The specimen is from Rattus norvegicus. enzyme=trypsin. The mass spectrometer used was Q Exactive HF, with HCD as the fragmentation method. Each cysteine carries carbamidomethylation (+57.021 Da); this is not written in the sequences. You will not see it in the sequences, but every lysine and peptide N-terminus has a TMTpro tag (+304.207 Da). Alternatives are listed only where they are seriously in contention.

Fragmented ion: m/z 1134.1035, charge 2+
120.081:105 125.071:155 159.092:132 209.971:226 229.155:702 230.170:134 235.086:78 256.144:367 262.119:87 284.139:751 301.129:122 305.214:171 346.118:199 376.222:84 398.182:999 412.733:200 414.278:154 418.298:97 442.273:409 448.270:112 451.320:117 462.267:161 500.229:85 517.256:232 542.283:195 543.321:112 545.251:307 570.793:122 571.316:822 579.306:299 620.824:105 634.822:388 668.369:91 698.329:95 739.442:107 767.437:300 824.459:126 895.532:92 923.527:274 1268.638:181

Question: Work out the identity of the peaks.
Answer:
  229.155 y2 +PL
  376.222 y3 +F
  442.273 b1 +H
  571.316 b2 +E
  668.369 b3 +P
  767.437 b4 +V
  824.459 b5 +G
  923.527 b6 +V
  570.793 b8(2+) +CG
  1268.638 b9 +Q
  634.822 b9(2+)
  414.278 a1
  543.321 a2
  739.442 a4
  895.532 a6
  256.144 PW-CO internal
  262.119 NF internal
  284.139 PW internal
  301.129 WN internal
  346.118 CGQ internal
  398.182 PWN internal
  545.251 PWNF internal
  120.081 Imm-F
  159.092 Imm-W
  305.214 tag ion

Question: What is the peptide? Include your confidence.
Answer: HEPVGVCGQIIPWNFPL [confident]

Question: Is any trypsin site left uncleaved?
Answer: No, none.

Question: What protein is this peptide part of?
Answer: Aldehyde dehydrogenase X, mitochondrial (Aldh1b1, Q66HF8), residues 175 to 191; number of other genes with the same peptide: 1.